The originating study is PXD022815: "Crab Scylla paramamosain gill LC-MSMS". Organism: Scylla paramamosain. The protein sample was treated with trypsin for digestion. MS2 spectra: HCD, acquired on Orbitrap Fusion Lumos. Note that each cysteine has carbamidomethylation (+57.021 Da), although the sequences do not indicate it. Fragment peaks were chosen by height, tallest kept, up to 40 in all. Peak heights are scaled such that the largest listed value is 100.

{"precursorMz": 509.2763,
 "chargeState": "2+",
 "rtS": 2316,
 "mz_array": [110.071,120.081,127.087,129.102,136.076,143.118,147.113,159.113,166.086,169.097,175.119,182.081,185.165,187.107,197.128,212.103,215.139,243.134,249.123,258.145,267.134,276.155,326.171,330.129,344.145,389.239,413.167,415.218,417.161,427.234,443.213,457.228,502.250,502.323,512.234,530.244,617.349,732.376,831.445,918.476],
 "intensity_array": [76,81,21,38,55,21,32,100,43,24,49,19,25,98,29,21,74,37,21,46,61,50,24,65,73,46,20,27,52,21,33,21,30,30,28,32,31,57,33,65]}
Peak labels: y1 +K 147.113; y2 +E 276.155; y3 +I 389.239; y4 +L 502.323; y5 +D 617.349; y6 +D 732.376; y7 +V 831.445; y8 +S 918.476; b2 +VS 187.107; y1-H2O 129.102; y2-H2O 258.145; b2-H2O 169.097; a2 159.113; internal VDD 330.129; internal DDL 344.145; internal SVDD 417.161; internal VDDL 443.213; internal DDLI 457.228
Candidate: VSVDDLIEK
Confidence: firm, 99%
PTMs: none; Elemental formula: C44H76N10O17; Share of listed intensity explained: 52%; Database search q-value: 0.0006; Source protein: Elongation factor 1-beta (O3P69_002628, A0AAW0UM69); Position in protein: 246-254; Taxon: Scylla paramamosain; Order not shown by the fragments: none